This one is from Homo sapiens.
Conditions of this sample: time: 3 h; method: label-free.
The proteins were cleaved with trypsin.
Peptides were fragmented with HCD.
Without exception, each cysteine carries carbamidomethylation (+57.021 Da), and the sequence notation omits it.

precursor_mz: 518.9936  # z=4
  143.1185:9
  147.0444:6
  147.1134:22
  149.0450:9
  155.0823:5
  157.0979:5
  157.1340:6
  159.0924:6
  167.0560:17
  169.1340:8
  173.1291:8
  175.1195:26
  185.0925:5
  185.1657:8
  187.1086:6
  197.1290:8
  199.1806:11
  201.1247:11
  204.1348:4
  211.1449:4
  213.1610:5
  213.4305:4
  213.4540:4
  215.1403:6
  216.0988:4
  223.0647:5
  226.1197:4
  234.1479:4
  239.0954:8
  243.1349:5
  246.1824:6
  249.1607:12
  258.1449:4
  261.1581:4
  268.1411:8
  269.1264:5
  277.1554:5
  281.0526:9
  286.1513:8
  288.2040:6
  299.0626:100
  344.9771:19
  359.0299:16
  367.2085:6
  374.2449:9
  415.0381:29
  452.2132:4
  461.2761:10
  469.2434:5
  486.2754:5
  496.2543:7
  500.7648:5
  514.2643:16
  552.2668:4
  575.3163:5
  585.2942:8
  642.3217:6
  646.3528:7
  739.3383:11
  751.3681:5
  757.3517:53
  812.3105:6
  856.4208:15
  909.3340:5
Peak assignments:
* 147.1134 = y1
* 246.1824 = y2
* 374.2449 = y4
* 461.2761 = y5
* 575.3163 = y6
* 646.3528 = y7
* 286.1513 = b2
* 514.2643 = b4
* 585.2942 = b5
* 642.3217 = b6
* 909.3340 = b8
* 268.1411 = b2-H2O
* 269.1264 = b2-NH3
* 367.2085 = b3-H2O
* 496.2543 = b4-H2O
What it could be:
- ERVEAGDVIYIEANSGAVK with an iron(III) ion in place of three protons (+52.911 Da) (unlocalised) (prob. 0.90)
Protein match: RuvB-like 1 (RUVBL1, Q9Y265)
Residues: 183-201